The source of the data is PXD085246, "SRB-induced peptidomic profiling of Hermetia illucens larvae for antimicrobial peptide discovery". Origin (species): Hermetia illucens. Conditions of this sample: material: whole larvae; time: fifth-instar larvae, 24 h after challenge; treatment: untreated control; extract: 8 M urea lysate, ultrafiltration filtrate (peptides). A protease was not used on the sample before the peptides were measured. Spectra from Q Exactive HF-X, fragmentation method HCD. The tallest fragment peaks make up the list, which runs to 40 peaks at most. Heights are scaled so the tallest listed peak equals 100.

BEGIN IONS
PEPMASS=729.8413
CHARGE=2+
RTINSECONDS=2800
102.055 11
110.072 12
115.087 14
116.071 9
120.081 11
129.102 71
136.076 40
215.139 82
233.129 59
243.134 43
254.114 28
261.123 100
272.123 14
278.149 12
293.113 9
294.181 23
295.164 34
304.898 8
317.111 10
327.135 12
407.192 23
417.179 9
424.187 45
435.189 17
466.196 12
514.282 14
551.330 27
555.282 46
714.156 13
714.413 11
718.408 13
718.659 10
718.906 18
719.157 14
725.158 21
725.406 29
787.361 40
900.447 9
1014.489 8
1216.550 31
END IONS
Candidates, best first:
1. LESDNIGTDGYKF, highly likely, 90%
PTMs: none; Monoisotopic mass: 1457.6674 Da; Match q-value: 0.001; Measured neutral mass: 1457.668 Da
Peak assignments:
102.055: immonium E
120.081: immonium F
136.076: immonium Y
215.139: a2
243.134: b2
294.181: y2
317.111: SDN internal
787.361: y7
900.447: y8
1014.489: y9
1216.550: y11